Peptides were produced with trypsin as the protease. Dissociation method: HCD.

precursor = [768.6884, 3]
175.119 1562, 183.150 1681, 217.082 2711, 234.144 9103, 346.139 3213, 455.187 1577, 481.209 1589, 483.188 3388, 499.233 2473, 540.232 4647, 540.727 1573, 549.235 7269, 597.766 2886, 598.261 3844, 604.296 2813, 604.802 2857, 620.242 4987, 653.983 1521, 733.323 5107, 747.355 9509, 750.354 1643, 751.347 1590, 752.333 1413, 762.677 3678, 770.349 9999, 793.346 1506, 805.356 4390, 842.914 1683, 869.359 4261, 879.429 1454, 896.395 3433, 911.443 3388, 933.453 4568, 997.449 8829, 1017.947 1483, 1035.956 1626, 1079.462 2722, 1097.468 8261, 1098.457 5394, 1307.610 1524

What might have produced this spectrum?
SEEHHLYSNPIKEEM[+15.9949]TESK
Confidence: high, 99%
Alternative assignments: -

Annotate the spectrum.
217.08: b2, 234.14: y2, 455.19: a4, 483.19: b4, 499.23: y8++, 540.23: b9-H2O++, 540.73: b9-NH3++, 549.24: b9++, 597.77: b10++, 604.30: y10++, 604.80: y10++ 13C, 620.24: b5, 733.32: b6, 747.36: precursor-CH4SO+++, 762.68: precursor-H2O+++, 805.36: y7-CH4SO, 842.91: y14++, 869.36: y7, 896.40: b7, 911.44: y15++, 933.45: y8-CH4SO, 997.45: y8, 1035.96: b17++, 1079.46: b18++, 1097.47: b9, 1307.61: b11

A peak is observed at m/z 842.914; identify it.
The m/z 842.914 peak is y14++, meaning the last 14 residues (LYSNPIKEEMTESK), charge 2+.

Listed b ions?
b2, b4, b5, b6, b7, b9, b10, b11, b17 and b18.

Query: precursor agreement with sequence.
Compared with the calculated m/z (768.6865), the error amounts to +2.5 ppm.

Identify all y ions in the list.
y2, y7, y8, y10, y14 and y15.